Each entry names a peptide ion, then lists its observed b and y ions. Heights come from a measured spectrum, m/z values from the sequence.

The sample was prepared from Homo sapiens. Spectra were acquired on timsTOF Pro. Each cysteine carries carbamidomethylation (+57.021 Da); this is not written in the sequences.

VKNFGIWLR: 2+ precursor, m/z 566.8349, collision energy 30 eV
'288.203': 47 <y(2)+>
'342.214': 100 <b(3)+>
'474.282': 51 <y(3)+>
'489.282': 74 <b(4)+>
'587.366': 65 <y(4)+>
'644.388': 28 <y(5)+>
'791.456': 92 <y(6)+>
'905.499': 96 <y(7)+>
'1033.594': 70 <y(8)+>

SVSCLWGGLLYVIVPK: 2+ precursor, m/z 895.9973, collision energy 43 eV
'244.166': 95 <y(2)+>
'274.140': 9 <b(3)+>
'343.234': 63 <y(3)+>
'434.170': 45 <b(4)+>
'456.318': 50 <y(4)+>
'547.254': 100 <b(5)+>
'555.386': 52 <y(5)+>
'718.450': 8 <y(6)+>
'733.334': 18 <b(6)+>
'831.534': 49 <y(7)+>
'944.618': 39 <y(8)+>
'960.461': 19 <b(9)+>
'1001.639': 79 <y(9)+>
'1058.661': 54 <y(10)+>
'1073.545': 40 <b(10)+>
'1244.740': 44 <y(11)+>
'1357.824': 8 <y(12)+>
'1517.855': 19 <y(13)+>
'1604.887': 20 <y(14)+>

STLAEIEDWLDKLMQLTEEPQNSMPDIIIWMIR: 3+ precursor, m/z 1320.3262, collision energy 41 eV
'419.243': 56 <y(3)+>
'502.251': 72 <b(5)+>
'605.323': 11 <y(4)+>
'615.335': 33 <b(6)+>
'718.407': 87 <y(5)+>
'831.491': 24 <y(6)+>
'857.444': 45 <y(14)++>
'921.966': 71 <y(15)++>
'943.982': 52 <b(16)++>
'986.487': 51 <y(16)++>
'1037.011': 82 <y(17)++>
'1123.548': 41 <b(19)++>
'1156.655': 49 <y(9)+>
'1158.568': 24 <b(10)+>
'1279.644': 54 <y(21)++>
'1287.695': 11 <y(10)+>
'1293.126': 29 <b(22)++>
'1336.642': 44 <b(23)++>
'1343.692': 27 <y(22)++>
'1402.162': 33 <b(24)++>
'1457.747': 66 <y(24)++>
'1514.774': 46 <b(13)+>
'1621.286': 48 <b(28)++>
'1677.828': 100 <b(29)++>